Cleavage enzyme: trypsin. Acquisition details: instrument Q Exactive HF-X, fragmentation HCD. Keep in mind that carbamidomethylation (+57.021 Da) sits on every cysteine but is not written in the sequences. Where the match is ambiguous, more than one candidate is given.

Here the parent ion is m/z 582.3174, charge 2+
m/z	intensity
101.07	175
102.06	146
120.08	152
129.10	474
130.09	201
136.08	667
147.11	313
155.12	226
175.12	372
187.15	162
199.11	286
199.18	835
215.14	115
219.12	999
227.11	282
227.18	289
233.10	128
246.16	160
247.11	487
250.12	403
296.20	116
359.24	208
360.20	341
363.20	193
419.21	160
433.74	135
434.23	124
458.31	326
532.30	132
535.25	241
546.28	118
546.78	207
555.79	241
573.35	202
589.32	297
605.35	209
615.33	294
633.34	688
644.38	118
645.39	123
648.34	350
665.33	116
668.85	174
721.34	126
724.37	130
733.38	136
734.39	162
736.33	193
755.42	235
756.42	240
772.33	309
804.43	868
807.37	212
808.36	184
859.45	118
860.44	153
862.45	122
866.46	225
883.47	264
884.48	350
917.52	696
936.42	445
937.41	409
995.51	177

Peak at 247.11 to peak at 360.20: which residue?
The gap equals 113.09 and corresponds to leucine or isoleucine (L/I), which has a residue mass of 113.08.

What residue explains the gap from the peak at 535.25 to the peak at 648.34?
The spacing of 113.09 matches leucine or isoleucine (L/I), whose residue mass is 113.08.

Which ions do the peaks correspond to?
175.12: y1; 363.20: y3; 535.25: y5; 648.34: y6; 804.43: y8; 917.52: y9; 247.11: b2; 360.20: b3; 296.20: b3-CH4SO; 219.12: a2

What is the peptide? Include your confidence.
M[+15.9949]VIGVIGDTSR
ID confidence: 99%

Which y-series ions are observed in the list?
y1, y3, y5, y6, y8 and y9.

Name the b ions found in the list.
b2 and b3.

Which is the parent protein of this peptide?
3-deoxy-7-phosphoheptulonate synthase (aroF, A0AAW9JVY2, Carnobacterium maltaromaticum), residues 37 to 47.

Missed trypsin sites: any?
Count: 0.